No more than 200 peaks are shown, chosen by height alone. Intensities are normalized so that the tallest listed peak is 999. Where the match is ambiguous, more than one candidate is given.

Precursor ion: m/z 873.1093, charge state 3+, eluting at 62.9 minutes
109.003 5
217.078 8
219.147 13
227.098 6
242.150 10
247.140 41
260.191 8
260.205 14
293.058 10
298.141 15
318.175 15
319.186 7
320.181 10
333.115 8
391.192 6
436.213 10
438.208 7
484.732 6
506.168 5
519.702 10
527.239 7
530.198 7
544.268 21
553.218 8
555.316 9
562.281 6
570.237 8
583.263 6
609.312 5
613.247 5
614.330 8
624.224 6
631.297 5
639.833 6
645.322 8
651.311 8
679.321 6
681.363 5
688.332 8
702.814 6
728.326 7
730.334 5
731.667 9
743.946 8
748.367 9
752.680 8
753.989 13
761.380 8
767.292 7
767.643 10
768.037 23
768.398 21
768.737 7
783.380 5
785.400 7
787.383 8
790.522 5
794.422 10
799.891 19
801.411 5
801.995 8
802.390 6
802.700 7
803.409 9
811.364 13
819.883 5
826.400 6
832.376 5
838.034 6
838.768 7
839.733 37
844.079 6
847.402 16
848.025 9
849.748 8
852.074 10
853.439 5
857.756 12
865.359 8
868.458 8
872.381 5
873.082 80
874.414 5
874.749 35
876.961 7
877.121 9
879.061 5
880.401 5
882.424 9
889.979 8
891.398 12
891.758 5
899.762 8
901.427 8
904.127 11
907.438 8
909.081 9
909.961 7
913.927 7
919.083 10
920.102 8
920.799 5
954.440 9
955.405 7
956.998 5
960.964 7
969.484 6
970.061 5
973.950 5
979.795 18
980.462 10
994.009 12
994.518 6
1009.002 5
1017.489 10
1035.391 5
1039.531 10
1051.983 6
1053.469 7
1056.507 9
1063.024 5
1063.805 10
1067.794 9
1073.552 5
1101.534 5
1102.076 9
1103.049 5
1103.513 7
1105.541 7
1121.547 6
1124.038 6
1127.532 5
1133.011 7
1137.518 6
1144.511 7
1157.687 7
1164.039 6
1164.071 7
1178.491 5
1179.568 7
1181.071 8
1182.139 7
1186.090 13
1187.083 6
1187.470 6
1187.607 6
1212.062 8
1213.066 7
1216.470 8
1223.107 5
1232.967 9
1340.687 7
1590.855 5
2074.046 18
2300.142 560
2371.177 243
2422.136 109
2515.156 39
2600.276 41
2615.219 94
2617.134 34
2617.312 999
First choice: FVAPESGLNDNLNGVERPVSFDIK
Probability correct: 0.60
Ion assignments:
mz,ion
2617.312,p
2300.142,y21
2371.177,y22
247.140,b2
544.268,b5
2074.046,y19
318.175,b3
219.147,a2
1186.090,y22(2+)
994.009,y18(2+)
794.422,y14(2+)
260.191,y2
688.332,b7
1179.568,b22(2+)
1144.511,b11
994.518,y18(2+) 13C
801.411,b8
1073.552,y9-NH3
631.297,b6

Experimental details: Proteins were subjected to digestion with trypsin.